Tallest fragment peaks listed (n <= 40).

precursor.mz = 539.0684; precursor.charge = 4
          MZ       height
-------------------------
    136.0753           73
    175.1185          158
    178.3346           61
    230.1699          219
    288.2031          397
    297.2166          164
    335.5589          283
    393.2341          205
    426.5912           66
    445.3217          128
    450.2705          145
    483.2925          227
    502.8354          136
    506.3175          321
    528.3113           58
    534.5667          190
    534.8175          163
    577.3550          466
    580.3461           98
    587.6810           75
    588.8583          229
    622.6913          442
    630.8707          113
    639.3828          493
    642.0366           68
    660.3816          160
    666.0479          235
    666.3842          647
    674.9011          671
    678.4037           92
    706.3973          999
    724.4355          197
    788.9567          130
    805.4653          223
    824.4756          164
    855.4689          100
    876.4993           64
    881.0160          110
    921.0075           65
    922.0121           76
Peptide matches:
1. [TMT6plex]-YLAEVATGDDK[TMT6plex]K[TMT6plex]R	99%
PTMs: a TMT 6/10/11-plex tag on the N-terminus, a TMT 6/10/11-plex tag on K11 and a TMT 6/10/11-plex tag on K12
Elemental formula: C87[13C]12H164N21[15N]3O28
Mass error: -0.7 ppm
Protein match: 14-3-3 protein sigma (SFN, P31947)
Protein positions: 130-142
Neutral mass: 2152.244 Da
Order taken from the database: G8-D9
Labelled peaks: [(136.08, "immonium Y"), (175.12, "y1+"), (230.17, "tag ion"), (297.22, "y3+++"), (335.56, "y4+++"), (393.23, "b1+"), (426.59, "y7+++"), (445.32, "y3++"), (450.27, "y8+++"), (483.29, "y9+++"), (502.84, "y4++"), (506.32, "b2+"), (534.57, "precursor-H2O++++"), (534.82, "precursor-NH3++++"), (577.36, "b3+"), (580.35, "y6-NH3++"), (587.68, "y12+++"), (588.86, "y6++"), (630.87, "y7-NH3++"), (639.38, "y7++"), (660.38, "b12+++"), (666.38, "y8-NH3++"), (674.90, "y8++"), (678.40, "a4+"), (706.40, "b4+"), (724.44, "y9++"), (788.96, "y10++"), (805.47, "b5+"), (824.48, "y11++"), (876.50, "b6+"), (881.02, "y12++")]

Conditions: Derived from Homo sapiens. Recorded for this sample: material: cultured cells. Digestion was done with trypsin. For these measurements the instrument was Orbitrap Fusion Lumos and fragmentation was done by HCD.